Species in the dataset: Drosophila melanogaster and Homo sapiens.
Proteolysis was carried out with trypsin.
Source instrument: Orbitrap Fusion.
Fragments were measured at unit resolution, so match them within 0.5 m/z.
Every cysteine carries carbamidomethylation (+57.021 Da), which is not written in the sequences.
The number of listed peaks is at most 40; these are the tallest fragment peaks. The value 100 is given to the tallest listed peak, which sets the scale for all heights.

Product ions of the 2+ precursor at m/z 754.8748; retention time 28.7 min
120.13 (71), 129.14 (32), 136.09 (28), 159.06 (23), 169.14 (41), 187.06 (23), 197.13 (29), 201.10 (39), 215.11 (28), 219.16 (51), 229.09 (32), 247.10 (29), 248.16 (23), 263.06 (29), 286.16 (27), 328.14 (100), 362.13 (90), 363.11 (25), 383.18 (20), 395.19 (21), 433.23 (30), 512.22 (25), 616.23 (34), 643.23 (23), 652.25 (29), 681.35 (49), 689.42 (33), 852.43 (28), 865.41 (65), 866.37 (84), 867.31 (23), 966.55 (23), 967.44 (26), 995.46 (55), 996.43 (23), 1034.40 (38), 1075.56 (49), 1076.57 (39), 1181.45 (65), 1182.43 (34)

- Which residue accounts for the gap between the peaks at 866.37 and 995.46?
  Gap of 129.09 observed, consistent with residue mass 129.04 for glutamate (E).

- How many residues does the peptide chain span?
  Number of residues: 13.

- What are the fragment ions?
  y3 +FTK = 395.19, y6 +GAE = 652.25, y8 +IT = 866.37, y9 +E = 995.46, y10 +W = 1181.45, y12^2+ +PV = 689.42, b2 +MP = 229.09, b3 +V = 328.14, b5 +WE = 643.23, y1-18 = 129.14, b9-18 = 967.44, a2 = 201.10, immonium F = 120.13, immonium W = 159.06, y8 isotope = 867.31, y9 isotope = 996.43, y10 isotope = 1182.43

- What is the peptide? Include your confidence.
  1. MPVWEITGAEFTK [0.99]

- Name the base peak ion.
  The ion observed at m/z 328.14 is b3. It represents the first 3 residues (MPV), charge 1+.

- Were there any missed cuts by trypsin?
  Count: 0.

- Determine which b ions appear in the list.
  b2, b3 and b5.

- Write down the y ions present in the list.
  y3, y6, y8, y9, y10 and y12.